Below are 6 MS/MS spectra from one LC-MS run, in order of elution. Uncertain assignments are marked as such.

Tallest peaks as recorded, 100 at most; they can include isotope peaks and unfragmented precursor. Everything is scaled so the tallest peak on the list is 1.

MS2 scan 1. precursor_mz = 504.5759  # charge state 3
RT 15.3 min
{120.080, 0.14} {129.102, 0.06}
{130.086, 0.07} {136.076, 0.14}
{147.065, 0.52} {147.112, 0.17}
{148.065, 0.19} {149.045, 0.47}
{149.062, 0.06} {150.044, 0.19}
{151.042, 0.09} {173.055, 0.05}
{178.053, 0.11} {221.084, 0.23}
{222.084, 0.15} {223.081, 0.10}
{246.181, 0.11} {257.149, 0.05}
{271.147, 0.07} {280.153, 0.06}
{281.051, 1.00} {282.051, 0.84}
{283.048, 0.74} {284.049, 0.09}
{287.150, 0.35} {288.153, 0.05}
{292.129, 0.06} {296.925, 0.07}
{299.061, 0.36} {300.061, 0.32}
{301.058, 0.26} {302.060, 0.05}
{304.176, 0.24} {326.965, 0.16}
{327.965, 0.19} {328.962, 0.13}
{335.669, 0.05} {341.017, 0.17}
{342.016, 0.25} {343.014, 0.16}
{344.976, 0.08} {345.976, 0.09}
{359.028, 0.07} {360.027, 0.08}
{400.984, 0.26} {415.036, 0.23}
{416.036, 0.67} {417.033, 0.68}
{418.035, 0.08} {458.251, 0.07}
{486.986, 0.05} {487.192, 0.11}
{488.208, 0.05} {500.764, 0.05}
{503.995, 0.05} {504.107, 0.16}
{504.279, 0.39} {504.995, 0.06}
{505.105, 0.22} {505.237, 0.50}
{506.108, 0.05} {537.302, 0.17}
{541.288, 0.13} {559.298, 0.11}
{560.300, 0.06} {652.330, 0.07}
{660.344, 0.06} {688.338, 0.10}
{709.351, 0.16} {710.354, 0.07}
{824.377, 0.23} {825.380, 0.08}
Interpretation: FRPGTEDGDYQVK
Certainty: confident
Modifications: none
Precursor neutral mass: 1510.706 Da
Peak identities:
287.150	b2-NH3+
304.176	b2+
824.377	y7+
537.302	y4+
147.112	y1+
709.351	y6+
136.076	Imm-Y
120.080	Imm-F
541.288	b5-H2O+
559.298	b5+
246.181	y2+
688.338	b6+
825.380	y7+ M+1
652.330	y5+
458.251	b4+
271.147	b5-H2O++
710.354	y6+ M+1
130.086	y1-NH3+
129.102	y1-H2O+
280.153	b5++
560.300	b5+ M+1
660.344	a6+
288.153	b2-NH3+ M+1
335.669	b6-H2O++
488.208	b9++

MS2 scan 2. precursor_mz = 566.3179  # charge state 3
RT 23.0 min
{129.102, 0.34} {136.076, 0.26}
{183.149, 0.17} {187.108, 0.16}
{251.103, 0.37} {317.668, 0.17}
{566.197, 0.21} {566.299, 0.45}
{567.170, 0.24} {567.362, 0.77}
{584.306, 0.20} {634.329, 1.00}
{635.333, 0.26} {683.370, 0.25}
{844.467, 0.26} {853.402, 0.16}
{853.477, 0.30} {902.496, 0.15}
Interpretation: SAKPAEVLGPLPAYQR
Certainty: probable
Modifications: none
Precursor neutral mass: 1695.932 Da
Peak identities:
634.329	y5+
853.477	b9+
136.076	Imm-Y
844.467	y7+
635.333	y5+ M+1
683.370	b7+
584.306	b6+
317.668	y5++

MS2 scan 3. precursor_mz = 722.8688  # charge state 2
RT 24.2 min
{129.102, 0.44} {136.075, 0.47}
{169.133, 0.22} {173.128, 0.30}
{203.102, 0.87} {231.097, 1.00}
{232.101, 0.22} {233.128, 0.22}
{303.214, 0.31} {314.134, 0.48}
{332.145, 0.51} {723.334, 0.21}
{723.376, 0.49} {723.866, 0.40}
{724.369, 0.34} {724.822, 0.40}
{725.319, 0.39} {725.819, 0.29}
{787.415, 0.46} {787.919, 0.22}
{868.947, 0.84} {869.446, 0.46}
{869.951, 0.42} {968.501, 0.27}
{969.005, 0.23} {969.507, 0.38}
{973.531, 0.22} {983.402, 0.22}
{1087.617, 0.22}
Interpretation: no reliable match
Precursor neutral mass: 1443.723 Da

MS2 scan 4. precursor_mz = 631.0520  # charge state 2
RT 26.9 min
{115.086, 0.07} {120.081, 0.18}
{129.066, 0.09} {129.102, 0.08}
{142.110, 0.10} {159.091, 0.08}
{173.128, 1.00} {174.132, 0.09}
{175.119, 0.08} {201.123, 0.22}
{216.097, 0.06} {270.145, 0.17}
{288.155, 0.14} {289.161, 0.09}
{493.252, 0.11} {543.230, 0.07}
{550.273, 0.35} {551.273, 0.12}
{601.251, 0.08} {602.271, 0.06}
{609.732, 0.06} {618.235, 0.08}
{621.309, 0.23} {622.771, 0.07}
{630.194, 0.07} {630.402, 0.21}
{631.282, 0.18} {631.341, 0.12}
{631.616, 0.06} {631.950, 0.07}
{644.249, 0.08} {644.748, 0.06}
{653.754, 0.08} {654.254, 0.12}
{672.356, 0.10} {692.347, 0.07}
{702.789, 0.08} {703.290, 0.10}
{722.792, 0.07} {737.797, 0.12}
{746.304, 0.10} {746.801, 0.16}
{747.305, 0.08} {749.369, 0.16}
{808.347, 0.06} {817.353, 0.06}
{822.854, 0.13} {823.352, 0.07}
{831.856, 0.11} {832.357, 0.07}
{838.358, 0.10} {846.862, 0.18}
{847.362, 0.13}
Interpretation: none found
Precursor neutral mass: 1260.089 Da

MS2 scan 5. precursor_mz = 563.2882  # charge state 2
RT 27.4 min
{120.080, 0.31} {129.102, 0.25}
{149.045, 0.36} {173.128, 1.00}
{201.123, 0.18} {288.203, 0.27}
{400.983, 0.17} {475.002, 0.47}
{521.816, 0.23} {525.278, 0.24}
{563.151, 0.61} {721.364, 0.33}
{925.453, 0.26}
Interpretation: LSGFGNFDLR
Certainty: likely
Precursor neutral mass: 1124.562 Da
Peak identities:
173.128	a2+
721.364	y6+
120.080	Imm-F
288.203	y2+
925.453	y8+
201.123	b2+

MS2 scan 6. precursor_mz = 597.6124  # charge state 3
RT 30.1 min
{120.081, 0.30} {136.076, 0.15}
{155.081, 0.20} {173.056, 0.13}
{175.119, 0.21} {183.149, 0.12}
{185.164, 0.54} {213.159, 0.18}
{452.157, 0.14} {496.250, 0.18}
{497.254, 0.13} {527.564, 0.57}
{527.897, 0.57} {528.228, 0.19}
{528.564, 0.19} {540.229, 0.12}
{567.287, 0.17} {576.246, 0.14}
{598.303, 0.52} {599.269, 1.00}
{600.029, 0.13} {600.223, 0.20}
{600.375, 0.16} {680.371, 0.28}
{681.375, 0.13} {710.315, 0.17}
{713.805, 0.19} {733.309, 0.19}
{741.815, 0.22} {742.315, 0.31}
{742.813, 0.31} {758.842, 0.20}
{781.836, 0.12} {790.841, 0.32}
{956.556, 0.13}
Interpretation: no reliable match
Precursor neutral mass: 1789.815 Da

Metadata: The sample: material: biological traces on historical clothing; extract: SDS-PAGE single band, trypsin digest. Peptides were generated by digestion with trypsin. These spectra were measured on Orbitrap Astral.